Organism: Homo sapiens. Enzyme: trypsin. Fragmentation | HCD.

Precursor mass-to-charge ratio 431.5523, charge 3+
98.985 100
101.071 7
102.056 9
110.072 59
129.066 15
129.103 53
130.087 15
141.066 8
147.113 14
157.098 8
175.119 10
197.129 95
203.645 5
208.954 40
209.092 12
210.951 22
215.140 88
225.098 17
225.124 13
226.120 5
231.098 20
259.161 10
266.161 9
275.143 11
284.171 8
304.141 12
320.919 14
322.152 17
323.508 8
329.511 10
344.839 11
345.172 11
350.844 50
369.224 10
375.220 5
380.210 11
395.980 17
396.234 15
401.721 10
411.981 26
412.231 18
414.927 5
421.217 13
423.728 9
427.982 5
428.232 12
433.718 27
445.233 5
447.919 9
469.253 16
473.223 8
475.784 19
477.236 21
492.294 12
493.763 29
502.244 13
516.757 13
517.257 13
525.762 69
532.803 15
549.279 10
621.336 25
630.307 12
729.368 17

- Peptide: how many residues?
  Residues: 11.

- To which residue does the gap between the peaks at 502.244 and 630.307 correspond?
  Between the peaks lies a gap of 128.063, matching glutamine (Q), for which the residue mass is 128.059.

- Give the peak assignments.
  {"y1 +K": 147.113, "y2 +H": 284.171, "y4 +AM(ox)": 502.244, "y5 +Q": 630.307, "y6 +V": 729.368, "y7(2+) +H": 433.718, "y8(2+) +S": 477.236, "y9(2+) +P": 525.762, "y9(3+)": 350.844, "y1-H2O": 129.103, "y1-NH3": 130.087, "y2-H2O": 266.161, "y7-CH4SO(2+)": 401.721, "y8-CH4SO(2+)": 445.233, "y9-CH4SO(2+)": 493.763, "y9-H2O(2+)": 516.757, "b2-H2O": 225.124, "a1": 102.056, "a2": 215.140, "int PSH-H2O": 304.141, "int PSH": 322.152, "int PSHV": 421.217, "int PSHVQ": 549.279, "immonium Q": 101.071, "immonium H": 110.072, "y9-H2O(2+)+i": 517.257}

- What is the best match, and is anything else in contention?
  ELPSHVQAM(ox)HK 0.99